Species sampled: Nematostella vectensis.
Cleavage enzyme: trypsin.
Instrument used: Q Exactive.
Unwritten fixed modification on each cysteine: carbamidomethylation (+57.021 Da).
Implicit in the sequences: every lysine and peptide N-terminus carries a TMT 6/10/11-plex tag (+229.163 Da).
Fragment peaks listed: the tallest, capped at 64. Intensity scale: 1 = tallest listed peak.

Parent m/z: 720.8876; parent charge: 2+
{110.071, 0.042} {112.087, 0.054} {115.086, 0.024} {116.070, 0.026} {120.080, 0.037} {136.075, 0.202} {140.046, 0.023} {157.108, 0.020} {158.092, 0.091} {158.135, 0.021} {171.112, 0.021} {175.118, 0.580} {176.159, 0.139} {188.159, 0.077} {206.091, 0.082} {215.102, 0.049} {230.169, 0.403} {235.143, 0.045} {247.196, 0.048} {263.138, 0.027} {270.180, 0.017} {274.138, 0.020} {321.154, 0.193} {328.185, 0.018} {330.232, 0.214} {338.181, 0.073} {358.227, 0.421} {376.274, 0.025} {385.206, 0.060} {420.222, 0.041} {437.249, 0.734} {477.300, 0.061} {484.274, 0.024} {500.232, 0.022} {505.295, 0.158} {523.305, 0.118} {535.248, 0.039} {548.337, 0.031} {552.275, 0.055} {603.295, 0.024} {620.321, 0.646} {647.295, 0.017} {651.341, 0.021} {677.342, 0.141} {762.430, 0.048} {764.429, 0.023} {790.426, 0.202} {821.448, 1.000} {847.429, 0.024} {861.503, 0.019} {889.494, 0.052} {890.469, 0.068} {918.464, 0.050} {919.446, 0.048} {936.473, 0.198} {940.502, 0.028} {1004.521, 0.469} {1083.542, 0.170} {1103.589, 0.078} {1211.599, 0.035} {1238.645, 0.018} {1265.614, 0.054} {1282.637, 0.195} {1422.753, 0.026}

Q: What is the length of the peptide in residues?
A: It contains 10 residues.

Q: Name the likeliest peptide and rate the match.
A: QFN[Deamidated]GLVDVYR (99%)

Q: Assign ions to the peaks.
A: 112.087 is R-NH3 immonium | 120.080 is F immonium | 136.075 is Y immonium | 157.108 is y1-H2O | 158.092 is y1-NH3 | 171.112 is int(GL) | 175.118 is y1 | 215.102 is int(VD) | 230.169 is whole tag | 235.143 is int(VY-CO) | 263.138 is int(VY) | 270.180 is int(GLV) | 321.154 is y2-NH3 | 328.185 is int(LVD) | 330.232 is a1 | 338.181 is y2 | 358.227 is b1 | 385.206 is int(N[Deamidated]GLV) | 420.222 is y3-NH3 | 437.249 is y3 | 477.300 is a2 | 505.295 is b2 | 535.248 is y4-NH3 | 552.275 is y4 | 603.295 is b3-NH3 | 620.321 is b3 | 651.341 is y5 | 677.342 is b4 | 762.430 is a5 | 764.429 is y6 | 790.426 is b5 | 821.448 is y7 | 861.503 is a6 | 889.494 is b6 | 918.464 is y8-H2O | 919.446 is y8-NH3 | 936.473 is y8 | 1004.521 is b7 | 1083.542 is y9 | 1103.589 is b8

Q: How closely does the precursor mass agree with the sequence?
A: Calculated m/z: 720.8879; error: -0.4 ppm.

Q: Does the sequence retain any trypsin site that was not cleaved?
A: None.